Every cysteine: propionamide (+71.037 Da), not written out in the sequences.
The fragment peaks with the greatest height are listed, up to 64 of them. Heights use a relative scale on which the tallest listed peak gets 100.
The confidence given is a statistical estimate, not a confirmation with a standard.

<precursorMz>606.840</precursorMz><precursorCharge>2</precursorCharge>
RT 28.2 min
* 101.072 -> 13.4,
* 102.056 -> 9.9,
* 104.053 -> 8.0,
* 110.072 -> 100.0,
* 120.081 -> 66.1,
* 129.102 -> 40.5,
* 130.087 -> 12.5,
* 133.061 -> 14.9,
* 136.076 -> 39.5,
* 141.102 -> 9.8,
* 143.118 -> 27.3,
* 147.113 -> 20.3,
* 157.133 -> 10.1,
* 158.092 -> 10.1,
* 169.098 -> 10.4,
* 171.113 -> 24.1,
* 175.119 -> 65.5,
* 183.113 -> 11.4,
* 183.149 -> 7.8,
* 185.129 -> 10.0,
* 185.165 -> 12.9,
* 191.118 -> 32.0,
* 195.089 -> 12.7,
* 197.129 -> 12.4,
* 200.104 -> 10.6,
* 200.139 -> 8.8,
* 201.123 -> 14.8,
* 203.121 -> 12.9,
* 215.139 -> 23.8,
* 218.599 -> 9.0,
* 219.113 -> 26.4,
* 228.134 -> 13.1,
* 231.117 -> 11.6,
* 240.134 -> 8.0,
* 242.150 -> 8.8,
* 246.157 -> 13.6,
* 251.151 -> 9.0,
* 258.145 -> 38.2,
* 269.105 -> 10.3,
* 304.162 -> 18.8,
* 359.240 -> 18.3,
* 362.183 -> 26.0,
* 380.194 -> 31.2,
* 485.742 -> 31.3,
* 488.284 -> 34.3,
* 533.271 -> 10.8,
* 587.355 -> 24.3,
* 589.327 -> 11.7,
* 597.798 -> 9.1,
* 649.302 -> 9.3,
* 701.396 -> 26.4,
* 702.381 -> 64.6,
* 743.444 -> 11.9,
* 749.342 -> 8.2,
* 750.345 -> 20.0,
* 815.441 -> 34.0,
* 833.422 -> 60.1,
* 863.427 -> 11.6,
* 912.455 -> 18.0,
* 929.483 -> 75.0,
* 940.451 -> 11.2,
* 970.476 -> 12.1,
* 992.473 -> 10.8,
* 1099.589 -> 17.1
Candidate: LGINNNVELAR, 0.99
Mods: none | Chemical formula: C51H89N17O17 | Calculated monoisotopic mass: 1211.6622 Da | Explained intensity: 28% | Cleavages seen: 10 of 10 | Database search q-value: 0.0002 | Neutral mass: 1211.665 Da | Order not fixed by the main ion series: none
Marked peaks: immonium E (102.06); a2 (143.12); y1-NH3 (158.09); b2 (171.11); y1 (175.12); y2 (246.16); y3 (359.24); y4 (488.28); y5 (587.36); y6 (701.40); y7 (815.44); y8-NH3 (912.46); y8 (929.48); y10 (1099.59)

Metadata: The protein sample was treated with trypsin for digestion. MS instrument: Q Exactive.